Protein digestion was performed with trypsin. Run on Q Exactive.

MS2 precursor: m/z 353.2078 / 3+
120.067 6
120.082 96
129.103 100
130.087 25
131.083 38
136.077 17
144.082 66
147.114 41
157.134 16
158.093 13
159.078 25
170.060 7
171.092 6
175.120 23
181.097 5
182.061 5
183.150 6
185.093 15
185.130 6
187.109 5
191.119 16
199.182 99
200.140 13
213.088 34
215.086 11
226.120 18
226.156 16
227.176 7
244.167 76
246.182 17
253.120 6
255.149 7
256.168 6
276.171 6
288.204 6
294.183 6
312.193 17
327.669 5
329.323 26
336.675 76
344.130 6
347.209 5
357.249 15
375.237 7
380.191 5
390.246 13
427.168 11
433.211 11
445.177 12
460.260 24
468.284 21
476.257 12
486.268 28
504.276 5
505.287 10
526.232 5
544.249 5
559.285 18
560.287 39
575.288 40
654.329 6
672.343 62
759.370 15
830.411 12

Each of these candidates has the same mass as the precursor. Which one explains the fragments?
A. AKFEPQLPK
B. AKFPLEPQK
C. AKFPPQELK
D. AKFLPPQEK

A, AKFEPQLPK.

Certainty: near certain, 99%
Peak assignments:
129.103,y1-H2O
120.082,imm. F
244.167,y2
147.114,y1
130.087,y1-NH3
468.284,y4-NH3
226.156,y2-H2O
357.249,y3
200.140,b2
476.257,b4
347.209,b3